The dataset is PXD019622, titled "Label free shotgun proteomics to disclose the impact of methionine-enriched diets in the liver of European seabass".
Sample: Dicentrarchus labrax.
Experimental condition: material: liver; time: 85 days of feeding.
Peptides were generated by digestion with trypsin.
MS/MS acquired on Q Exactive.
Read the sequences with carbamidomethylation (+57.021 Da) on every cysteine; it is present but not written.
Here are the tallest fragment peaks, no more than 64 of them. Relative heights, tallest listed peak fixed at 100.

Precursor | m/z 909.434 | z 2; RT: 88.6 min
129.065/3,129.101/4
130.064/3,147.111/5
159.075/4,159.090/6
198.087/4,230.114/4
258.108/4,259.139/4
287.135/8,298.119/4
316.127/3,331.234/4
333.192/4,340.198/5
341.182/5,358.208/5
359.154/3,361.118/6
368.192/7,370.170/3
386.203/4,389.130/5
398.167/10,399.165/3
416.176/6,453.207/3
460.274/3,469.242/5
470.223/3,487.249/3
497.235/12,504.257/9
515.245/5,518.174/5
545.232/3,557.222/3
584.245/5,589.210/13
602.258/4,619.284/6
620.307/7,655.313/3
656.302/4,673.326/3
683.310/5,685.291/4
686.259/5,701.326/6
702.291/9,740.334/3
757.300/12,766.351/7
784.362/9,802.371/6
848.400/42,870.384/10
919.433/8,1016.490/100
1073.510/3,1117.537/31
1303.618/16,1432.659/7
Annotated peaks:
y1: 147.111
y3: 331.234
y4: 460.274
y5: 620.307
y7: 848.400
y8: 919.433
y9: 1016.490
y10: 1117.537
y11: 1303.618
y12: 1432.659
b5: 386.203
b6: 515.245
b7: 701.326
b8: 802.371
b5-H2O: 368.192
b6-H2O: 497.235
b7-H2O: 683.310
b8-H2O: 784.362
a2: 129.101
a5: 358.208
a6: 487.249
a7: 673.326
GA internal: 129.065
GT internal: 159.075
TGA internal: 230.114
GAE internal: 258.108
GTGA internal: 287.135
EW-H2O internal: 298.119
EW internal: 316.127
TGAE internal: 359.154
CEA internal: 361.118
PMC internal: 389.130
PMCE internal: 518.174
PAPMC internal: 557.222
PMCEA internal: 589.210
PAPMCE internal: 686.259
PMCEAI internal: 702.291
W immonium: 159.090
Possible identities:
1) VGTGAEWTPAPMCEAIK	secure, 99%
Modifications: only the fixed ones
Elemental formula: C79H124N20O25S2
Calculated mass: 1816.8488 Da
Intensity explained: 74%
Backbone bonds with an ion: 10 of 16
Precursor neutral mass: 1816.853 Da